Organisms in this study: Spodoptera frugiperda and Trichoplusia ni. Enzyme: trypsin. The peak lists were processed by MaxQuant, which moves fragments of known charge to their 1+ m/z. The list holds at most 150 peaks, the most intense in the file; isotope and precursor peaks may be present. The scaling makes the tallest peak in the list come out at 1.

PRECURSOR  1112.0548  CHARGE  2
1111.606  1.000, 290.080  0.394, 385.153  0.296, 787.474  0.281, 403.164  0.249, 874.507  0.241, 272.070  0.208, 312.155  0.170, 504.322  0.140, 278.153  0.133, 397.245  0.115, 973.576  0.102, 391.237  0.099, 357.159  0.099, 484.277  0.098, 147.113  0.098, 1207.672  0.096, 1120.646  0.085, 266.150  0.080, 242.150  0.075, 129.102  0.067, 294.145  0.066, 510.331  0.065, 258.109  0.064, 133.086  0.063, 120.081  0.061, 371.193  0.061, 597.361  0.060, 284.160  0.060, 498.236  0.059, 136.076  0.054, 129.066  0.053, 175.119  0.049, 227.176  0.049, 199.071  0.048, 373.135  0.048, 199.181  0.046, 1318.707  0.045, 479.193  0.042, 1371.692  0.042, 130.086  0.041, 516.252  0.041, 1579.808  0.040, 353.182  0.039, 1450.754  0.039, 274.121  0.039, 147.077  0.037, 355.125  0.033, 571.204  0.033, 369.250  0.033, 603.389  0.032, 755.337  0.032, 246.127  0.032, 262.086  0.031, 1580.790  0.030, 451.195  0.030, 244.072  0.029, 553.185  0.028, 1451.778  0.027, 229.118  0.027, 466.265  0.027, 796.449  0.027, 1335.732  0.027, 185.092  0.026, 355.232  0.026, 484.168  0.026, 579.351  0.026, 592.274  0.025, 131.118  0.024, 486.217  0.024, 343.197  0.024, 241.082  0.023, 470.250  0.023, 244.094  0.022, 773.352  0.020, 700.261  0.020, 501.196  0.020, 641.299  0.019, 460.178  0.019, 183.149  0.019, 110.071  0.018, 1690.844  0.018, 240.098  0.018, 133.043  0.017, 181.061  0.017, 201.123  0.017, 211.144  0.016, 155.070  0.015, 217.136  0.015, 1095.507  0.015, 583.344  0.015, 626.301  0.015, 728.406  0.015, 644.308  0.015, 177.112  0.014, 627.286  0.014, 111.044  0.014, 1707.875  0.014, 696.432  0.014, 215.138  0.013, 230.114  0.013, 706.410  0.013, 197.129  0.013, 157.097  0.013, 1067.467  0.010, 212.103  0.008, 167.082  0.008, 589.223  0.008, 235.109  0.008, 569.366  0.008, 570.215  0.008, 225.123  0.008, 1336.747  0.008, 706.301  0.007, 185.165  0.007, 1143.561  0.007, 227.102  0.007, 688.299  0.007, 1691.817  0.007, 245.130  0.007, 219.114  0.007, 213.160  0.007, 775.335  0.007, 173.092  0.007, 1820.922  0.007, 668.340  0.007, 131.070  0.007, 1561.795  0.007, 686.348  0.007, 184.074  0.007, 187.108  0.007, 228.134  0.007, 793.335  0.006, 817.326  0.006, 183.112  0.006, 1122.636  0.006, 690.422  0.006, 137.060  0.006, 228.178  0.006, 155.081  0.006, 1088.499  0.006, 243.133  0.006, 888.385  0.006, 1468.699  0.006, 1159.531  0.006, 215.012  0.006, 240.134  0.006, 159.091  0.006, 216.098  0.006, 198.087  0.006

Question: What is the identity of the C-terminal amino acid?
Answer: Lysine (K)

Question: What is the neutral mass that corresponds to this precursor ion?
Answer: Computed: 2222.095 Da. Method: (m/z − 1.00728) × 2.

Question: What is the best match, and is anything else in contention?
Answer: EC(+57.02)ILQEDQSFVSPSVLIMK (very high, 99%)

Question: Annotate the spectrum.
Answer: 120.081 Imm-F; 129.102 y1-H2O; 130.086 y1-NH3; 133.043 Imm-C(cam); 147.113 y1; 157.097 internal SP-CO; 167.082 internal SP-H2O; 185.092 internal SP; 185.165 internal VL-CO; 187.108 internal VS; 198.087 internal QS-H2O; 199.181 internal IL-CO; 213.160 internal VL; 216.098 internal QS; 217.136 internal IM-CO; 227.176 internal IL; 228.178 internal IL isotope; 230.114 internal QE-CO; 235.109 internal SF; 240.098 internal QE-H2O; 242.150 internal LQ; 244.094 internal DQ; 245.130 internal IM; 246.127 internal C(+57.02)I-CO; 258.109 internal QE; 262.086 a2; 266.150 internal VSP-H2O; 272.070 b2-H2O; 274.121 internal C(+57.02)I; 278.153 y2; 284.160 internal VSP; 290.080 b2; 353.182 internal LQE-H2O; 355.125 internal QED-H2O; 355.232 internal ILQ; 371.193 internal LQE; 373.135 internal QED; 385.153 b3-H2O; 391.237 y3; 397.245 internal PSVL; 403.164 b3; 484.277 internal ILQE; 486.217 internal LQED; 498.236 b4-H2O; 501.196 internal QEDQ; 504.322 y4; 510.331 internal PSVLI; 516.252 b4; 603.389 y5; 626.301 b5-H2O; 627.286 b5-NH3; 644.308 b5; 690.422 y6; 755.337 b6-H2O; 773.352 b6; 787.474 y7; 874.507 y8; 888.385 b7; 973.576 y9; 1120.646 y10; 1207.672 y11; 1318.707 y12-NH3; 1335.732 y12; 1450.754 y13; 1561.795 y14-H2O; 1579.808 y14; 1690.844 y15-NH3; 1707.875 y15

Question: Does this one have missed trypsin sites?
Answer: No missed sites.

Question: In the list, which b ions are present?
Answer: b2, b3, b4, b5, b6 and b7.